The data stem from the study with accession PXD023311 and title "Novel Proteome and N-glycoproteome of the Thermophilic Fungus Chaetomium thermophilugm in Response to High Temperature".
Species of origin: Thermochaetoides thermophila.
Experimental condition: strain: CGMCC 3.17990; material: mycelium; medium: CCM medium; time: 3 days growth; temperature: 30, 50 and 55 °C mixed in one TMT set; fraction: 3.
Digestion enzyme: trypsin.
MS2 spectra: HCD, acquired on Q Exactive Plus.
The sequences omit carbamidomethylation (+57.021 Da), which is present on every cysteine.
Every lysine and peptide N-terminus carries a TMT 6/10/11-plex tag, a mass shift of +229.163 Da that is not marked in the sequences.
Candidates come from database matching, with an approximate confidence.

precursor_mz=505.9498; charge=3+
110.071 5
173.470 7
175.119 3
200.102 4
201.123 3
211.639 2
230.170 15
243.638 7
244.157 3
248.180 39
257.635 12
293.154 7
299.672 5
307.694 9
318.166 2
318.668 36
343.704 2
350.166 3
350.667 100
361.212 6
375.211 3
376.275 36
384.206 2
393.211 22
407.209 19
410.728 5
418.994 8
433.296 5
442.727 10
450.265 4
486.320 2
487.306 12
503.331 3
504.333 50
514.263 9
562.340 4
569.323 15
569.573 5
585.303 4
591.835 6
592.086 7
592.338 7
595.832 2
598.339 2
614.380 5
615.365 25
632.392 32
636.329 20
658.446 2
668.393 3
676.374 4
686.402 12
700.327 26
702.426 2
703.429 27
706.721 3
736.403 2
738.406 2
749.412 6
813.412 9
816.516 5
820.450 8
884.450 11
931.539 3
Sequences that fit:
* M(+15.99)HADIAQQK - firm
PTMs: oxidation on M1; Calculated mass: 1514.8281 Da; Mass error: -0.3 ppm; Bonds covered: 7 of 8; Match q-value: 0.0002; Protein match: MICOS complex subunit (CTHT_0053080, G0SDV0); Position in protein: 236-244; Order taken from the database: M1-H2
Peaks accounted for: 376.275 -> y1+ | 504.333 -> y2+ | 632.392 -> y3+ | 703.429 -> y4+ | 816.516 -> y5+ | 931.539 -> y6+ | 514.263 -> b2+ | 257.635 -> b2++ | 585.303 -> b3+ | 293.154 -> b3++ | 700.327 -> b4+ | 350.667 -> b4++ | 813.412 -> b5+ | 407.209 -> b5++ | 884.450 -> b6+ | 442.727 -> b6++ | 486.320 -> y2-H2O+ | 487.306 -> y2-NH3+ | 244.157 -> y2-NH3++ | 614.380 -> y3-H2O+ | 615.365 -> y3-NH3+ | 686.402 -> y4-NH3+ | 343.704 -> y4-NH3++ | 450.265 -> b2-CH4SO+ | 636.329 -> b4-CH4SO+ | 749.412 -> b5-CH4SO+ | 820.450 -> b6-CH4SO+ | 200.102 -> int AQ | 110.071 -> imm(H) | 230.170 -> tag ion